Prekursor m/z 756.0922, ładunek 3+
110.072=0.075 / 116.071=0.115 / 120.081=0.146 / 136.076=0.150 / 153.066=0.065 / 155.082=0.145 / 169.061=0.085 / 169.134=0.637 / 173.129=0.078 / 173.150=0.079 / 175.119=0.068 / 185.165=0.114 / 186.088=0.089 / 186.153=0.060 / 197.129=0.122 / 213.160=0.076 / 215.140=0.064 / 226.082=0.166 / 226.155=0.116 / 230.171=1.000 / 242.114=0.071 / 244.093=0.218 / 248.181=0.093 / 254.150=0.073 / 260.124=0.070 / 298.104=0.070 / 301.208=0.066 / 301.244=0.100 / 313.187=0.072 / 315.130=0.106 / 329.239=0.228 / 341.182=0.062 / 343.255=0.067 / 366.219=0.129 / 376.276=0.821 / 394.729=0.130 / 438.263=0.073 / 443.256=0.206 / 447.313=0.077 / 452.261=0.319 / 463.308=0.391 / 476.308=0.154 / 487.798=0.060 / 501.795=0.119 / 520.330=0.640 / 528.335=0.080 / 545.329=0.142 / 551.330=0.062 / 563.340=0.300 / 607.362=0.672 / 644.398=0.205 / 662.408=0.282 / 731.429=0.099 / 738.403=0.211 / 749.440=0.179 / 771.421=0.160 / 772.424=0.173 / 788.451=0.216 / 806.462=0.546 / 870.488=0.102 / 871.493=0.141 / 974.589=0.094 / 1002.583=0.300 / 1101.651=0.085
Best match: (+229.16)-VFSVSGPVVIANEMSGSK(+229.16) [99%]
PTMs: a TMT 6/10/11-plex tag on the N-terminus and a TMT 6/10/11-plex tag on K18 | Molecular formula: C95[13C]8H170N22[15N]2O30S | Monoisotopic mass: 2265.2444 Da | Mass error: +4.6 ppm | Explained intensity: 73% | From protein: H(+)-transporting two-sector ATPase (ATPVA, R1FNW2) | Order not shown by the fragments: P7-V8, I10-E13
Ions assigned:
110.072=0.075 <unknown> / 116.071=0.115 <unknown> / 120.081=0.146 <Imm-F> / 136.076=0.150 <unknown> / 153.066=0.065 <unknown> / 155.082=0.145 <internal GP> / 169.061=0.085 <unknown> / 169.134=0.637 <internal PV-28> / 173.129=0.078 <unknown> / 173.150=0.079 <unknown> / 175.119=0.068 <unknown> / 185.165=0.114 <internal VI-28> / 186.088=0.089 <internal AN> / 186.153=0.060 <unknown> / 197.129=0.122 <internal PV> / 213.160=0.076 <internal VI> / 215.140=0.064 <unknown> / 226.082=0.166 <internal NE-18> / 226.155=0.116 <unknown> / 230.171=1.000 <whole tag> / 242.114=0.071 <internal SGP> / 244.093=0.218 <internal NE> / 248.181=0.093 <unknown> / 254.150=0.073 <internal GPV> / 260.124=0.070 <unknown> / 298.104=0.070 <unknown> / 301.208=0.066 <unknown> / 301.244=0.100 <a_1> / 313.187=0.072 <unknown> / 315.130=0.106 <internal ANE> / 329.239=0.228 <b_1> / 341.182=0.062 <internal VSGP> / 343.255=0.067 <unknown> / 366.219=0.129 <unknown> / 376.276=0.821 <y_1> / 394.729=0.130 <unknown> / 438.263=0.073 <unknown> / 443.256=0.206 <unknown> / 447.313=0.077 <unknown> / 452.261=0.319 <unknown> / 463.308=0.391 <y_2> / 476.308=0.154 <b_2> / 487.798=0.060 <unknown> / 501.795=0.119 <unknown> / 520.330=0.640 <y_3> / 528.335=0.080 <unknown> / 545.329=0.142 <b_3-18> / 551.330=0.062 <unknown> / 563.340=0.300 <b_3> / 607.362=0.672 <y_4> / 644.398=0.205 <b_4-18> / 662.408=0.282 <b_4> / 731.429=0.099 <b_5-18> / 738.403=0.211 <y_5> / 749.440=0.179 <b_5> / 771.421=0.160 <unknown> / 772.424=0.173 <unknown> / 788.451=0.216 <b_6-18> / 806.462=0.546 <b_6> / 870.488=0.102 <unknown> / 871.493=0.141 <unknown> / 974.589=0.094 <a_8> / 1002.583=0.300 <b_8> / 1101.651=0.085 <b_9>

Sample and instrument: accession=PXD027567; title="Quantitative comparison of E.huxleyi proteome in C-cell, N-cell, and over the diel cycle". Sample organism: Emiliania huxleyi. Digestion: trypsin. The instrument in this experiment was Q Exactive HF; ions were fragmented by HCD.